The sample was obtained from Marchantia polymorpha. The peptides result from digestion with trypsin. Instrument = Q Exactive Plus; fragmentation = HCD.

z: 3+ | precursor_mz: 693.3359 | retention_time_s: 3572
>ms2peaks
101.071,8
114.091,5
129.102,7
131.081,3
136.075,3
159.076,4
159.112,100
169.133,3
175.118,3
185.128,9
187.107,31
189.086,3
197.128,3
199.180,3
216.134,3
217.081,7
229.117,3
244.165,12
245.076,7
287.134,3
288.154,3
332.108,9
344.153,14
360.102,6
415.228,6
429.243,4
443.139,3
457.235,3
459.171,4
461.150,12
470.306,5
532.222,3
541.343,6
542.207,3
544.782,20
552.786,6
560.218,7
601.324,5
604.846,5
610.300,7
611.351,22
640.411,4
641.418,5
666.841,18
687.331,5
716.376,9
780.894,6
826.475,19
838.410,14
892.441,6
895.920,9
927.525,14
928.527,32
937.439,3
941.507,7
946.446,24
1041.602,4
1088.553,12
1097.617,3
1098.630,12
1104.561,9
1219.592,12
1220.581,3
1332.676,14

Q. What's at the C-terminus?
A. K, that is, lysine.

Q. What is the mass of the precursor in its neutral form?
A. Mass (neutral) 2076.986 Da, computed as (m/z − 1.00728) × 3.

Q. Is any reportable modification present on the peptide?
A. No, there is none to report.

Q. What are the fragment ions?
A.
- y1-H2O, 129.102
- Imm-Y, 136.075
- a2, 159.112
- internal-PV-CO, 169.133
- b2, 187.107
- internal-TD-CO, 189.086
- internal-PV, 197.128
- internal-SK, 216.134
- internal-TD, 217.081
- internal-EV, 229.117
- y2, 244.165
- internal-DE, 245.076
- b3, 288.154
- internal-TDD, 332.108
- internal-DDE, 360.102
- y4, 415.228
- internal-DDEV, 459.171
- internal-TDDE, 461.150
- y10++, 552.786
- y11++, 610.300
- y6, 611.351
- y12++, 666.841
- precursor-H2O+++, 687.331
- y13++, 716.376
- y14++, 780.894
- y8, 826.475
- y15++, 838.410
- y16++, 895.920
- y17-H2O++, 937.439
- y9, 941.507
- y17++, 946.446
- y10, 1104.561
- y11, 1219.592
- y12, 1332.676

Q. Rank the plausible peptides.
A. SVTDDEVLDYDSKPVGNPK - 99%
Probable co-eluting peptide: SAQGITGEVAPVVR/2 at m/z 692.38, with b2 159.076, y1 175.118, b3 287.134, b4 344.153, y4 470.306, y5 541.343, y6 640.411, y9 927.525